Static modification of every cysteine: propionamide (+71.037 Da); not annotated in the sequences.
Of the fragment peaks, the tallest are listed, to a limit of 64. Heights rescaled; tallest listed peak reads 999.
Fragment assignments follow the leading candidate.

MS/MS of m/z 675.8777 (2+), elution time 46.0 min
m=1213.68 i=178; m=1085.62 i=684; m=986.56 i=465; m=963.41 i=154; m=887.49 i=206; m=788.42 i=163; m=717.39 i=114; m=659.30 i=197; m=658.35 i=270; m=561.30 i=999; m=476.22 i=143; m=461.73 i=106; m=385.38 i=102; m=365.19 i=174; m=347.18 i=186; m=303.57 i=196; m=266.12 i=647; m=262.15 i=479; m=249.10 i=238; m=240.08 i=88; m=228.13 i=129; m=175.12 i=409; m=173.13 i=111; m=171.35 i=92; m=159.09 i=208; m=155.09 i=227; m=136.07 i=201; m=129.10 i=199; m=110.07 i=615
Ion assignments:
  1085.62 y10
  266.12 b2
  110.07 immonium H
  262.15 y2
  986.56 y9
  175.12 y1
  249.10 b2-NH3
  887.49 y8
  347.18 b3-H2O
  1213.68 y11
  365.19 b3
  788.42 y7
  228.13 internal QV
  717.39 y6
Best hit: HQVVVANILDSR (0.99)
Modifications: none
Precursor error: -0.5 ppm
Intensity explained: 59%
Backbone bonds with an ion: 8 of 11
Protein: Phosphopantothenate--cysteine ligase (PPCS, A0A3S5ZP75)
Taxon: Bos taurus
Observed mass: 1349.741 Da
Residues whose order the peaks leave open: N7-D10

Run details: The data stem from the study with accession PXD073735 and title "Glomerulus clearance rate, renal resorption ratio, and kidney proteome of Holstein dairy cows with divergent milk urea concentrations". This sample is of Bos taurus origin. Sample conditions: strain: German Holstein; material: kidney cortex and medulla; medium: total mixed ration, 15% crude protein. Digest: trypsin. For these measurements the instrument was Q Exactive HF.